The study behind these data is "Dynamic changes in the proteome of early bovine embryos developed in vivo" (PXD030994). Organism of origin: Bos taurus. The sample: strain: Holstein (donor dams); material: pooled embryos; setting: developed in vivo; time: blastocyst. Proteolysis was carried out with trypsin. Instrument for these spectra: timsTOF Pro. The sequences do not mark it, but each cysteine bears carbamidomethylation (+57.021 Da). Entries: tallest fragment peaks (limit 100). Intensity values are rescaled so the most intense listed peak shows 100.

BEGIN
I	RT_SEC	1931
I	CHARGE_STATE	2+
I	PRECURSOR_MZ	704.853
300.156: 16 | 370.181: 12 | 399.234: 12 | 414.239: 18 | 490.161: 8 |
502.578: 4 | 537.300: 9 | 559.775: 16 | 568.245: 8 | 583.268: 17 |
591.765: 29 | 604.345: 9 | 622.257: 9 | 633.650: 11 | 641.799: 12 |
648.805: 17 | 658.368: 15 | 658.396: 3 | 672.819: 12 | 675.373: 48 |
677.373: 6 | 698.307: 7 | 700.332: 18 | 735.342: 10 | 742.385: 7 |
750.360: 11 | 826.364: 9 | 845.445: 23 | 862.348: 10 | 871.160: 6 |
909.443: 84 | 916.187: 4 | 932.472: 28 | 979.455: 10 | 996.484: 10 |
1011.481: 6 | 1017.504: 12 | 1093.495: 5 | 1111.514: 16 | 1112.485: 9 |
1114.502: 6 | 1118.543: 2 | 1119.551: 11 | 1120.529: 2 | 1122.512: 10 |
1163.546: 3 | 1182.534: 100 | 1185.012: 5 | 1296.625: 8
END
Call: LLADSSM(ox)ATSLQR (prob. 0.99)
Elemental formula: C57H101N17O22S | Monoisotopic mass: 1407.7028 Da | Explained intensity: 59% | Bonds covered: 6 of 12 | Source protein: Solute carrier family 7 member 4 (SLC7A4, E1BCI3) | Organism: Bos taurus
What each peak is: y5 604.345, y6 675.373, y8 909.443, y9 996.484, y10 1111.514, y11 1182.534, y11^2 591.765, y3-NH3 399.234, y8-CH4SO 845.445, y9-CH4SO 932.472, y9-NH3 979.455, y10-H2O 1093.495, y11-CH4SO 1118.543, y11-CH4SO^2 559.775, y11-NH3^2 583.268, LAD internal 300.156